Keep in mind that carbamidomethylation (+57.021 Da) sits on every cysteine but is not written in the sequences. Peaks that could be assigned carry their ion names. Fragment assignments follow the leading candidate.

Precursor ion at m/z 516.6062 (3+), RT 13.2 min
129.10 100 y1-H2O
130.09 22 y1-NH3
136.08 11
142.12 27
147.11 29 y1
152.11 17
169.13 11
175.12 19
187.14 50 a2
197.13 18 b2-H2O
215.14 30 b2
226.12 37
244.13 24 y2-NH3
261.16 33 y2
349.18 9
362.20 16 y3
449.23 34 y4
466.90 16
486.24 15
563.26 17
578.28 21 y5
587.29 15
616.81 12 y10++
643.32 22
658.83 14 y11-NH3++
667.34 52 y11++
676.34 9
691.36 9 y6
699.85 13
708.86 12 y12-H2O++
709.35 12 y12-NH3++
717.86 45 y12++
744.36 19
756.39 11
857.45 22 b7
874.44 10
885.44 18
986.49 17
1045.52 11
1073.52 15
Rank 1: LTTQRQEIESTNK
P(correct): 99%
Modified residues: none | Calculated mass: 1546.7951 Da | Precursor mass error: +1.1 ppm | Bond coverage: 9 of 12 | From protein: Intersectin-1 (ITSN1, Q15811) | Protein positions: 503-515 | Taxon: Homo sapiens | Measured neutral mass: 1546.797 Da | Order not shown by the fragments: Q4-E7

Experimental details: The sample was sourced from Homo sapiens. Sample conditions: clinical group: histologically normal; time: fetal; material: ovary; extract: basic reversed-phase peptide fractionation; method: basic reversed-phase fractionation, LTQ Orbitrap Elite; fraction: 23. Proteins were subjected to digestion with trypsin. The method of fragmentation was HCD.